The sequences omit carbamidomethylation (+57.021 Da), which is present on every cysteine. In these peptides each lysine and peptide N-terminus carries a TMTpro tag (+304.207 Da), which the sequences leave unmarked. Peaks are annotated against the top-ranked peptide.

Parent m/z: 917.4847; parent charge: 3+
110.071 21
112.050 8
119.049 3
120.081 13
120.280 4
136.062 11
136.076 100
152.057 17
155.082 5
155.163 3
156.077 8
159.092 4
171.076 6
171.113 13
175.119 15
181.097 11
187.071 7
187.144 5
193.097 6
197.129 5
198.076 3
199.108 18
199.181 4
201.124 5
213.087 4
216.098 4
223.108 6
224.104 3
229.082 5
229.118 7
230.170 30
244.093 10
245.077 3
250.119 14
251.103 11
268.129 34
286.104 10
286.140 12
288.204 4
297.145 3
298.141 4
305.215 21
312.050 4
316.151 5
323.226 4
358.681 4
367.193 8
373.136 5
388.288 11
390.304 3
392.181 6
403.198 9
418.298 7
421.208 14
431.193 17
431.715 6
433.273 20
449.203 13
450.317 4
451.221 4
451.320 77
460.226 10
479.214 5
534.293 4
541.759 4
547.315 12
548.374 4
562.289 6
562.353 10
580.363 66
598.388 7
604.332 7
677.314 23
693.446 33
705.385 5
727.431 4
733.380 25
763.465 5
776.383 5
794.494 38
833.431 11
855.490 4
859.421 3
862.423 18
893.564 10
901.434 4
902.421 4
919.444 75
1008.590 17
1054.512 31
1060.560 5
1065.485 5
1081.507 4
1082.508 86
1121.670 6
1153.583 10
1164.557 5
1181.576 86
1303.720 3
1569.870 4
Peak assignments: {"451.32": "y1", "580.36": "y2", "693.45": "y3", "794.49": "y4", "893.56": "y5", "1008.59": "y6", "1121.67": "y7", "1569.87": "y11", "433.27": "b1", "547.32": "b2", "604.33": "b3", "733.38": "b4", "862.42": "b5", "919.44": "b6", "1082.51": "b7", "1181.58": "b8", "562.35": "y2-H2O", "901.43": "b6-H2O", "902.42": "b6-NH3", "1065.49": "b7-NH3", "1164.56": "b8-NH3", "705.39": "a4", "1054.51": "a7", "1153.58": "a8", "171.11": "internal-PT-CO", "181.10": "internal-PT-H2O", "187.07": "internal-GE", "197.13": "internal-VP", "199.11": "internal-PT", "201.12": "internal-VT", "223.11": "internal-SY-CO", "229.12": "internal-ID", "251.10": "internal-SY", "268.13": "internal-PTS-H2O", "286.14": "internal-PTS", "298.14": "internal-DVT-H2O", "316.15": "internal-DVT", "373.14": "internal-GEEG", "392.18": "internal-YID", "449.20": "internal-EGYV", "479.21": "internal-SYID", "562.29": "internal-PTSYI", "677.31": "internal-PTSYID", "136.08": "immonium Y", "305.22": "whole tag"}
Match: QNGEEGYVPTSYIDVTLEK
How sure: 99%
Modifications: only the fixed ones | Precursor mass error: +0.6 ppm | Cleavages seen: 15 of 18 | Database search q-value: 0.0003 | Protein's organism: Homo sapiens | Residues whose order the peaks leave open: P9-Y12

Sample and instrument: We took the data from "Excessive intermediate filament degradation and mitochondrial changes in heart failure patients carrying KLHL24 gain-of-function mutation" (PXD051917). The biological material was derived from Homo sapiens. Digestion of the proteins employed trypsin. Instrument used: Orbitrap Exploris 480. Fragmentation used: HCD.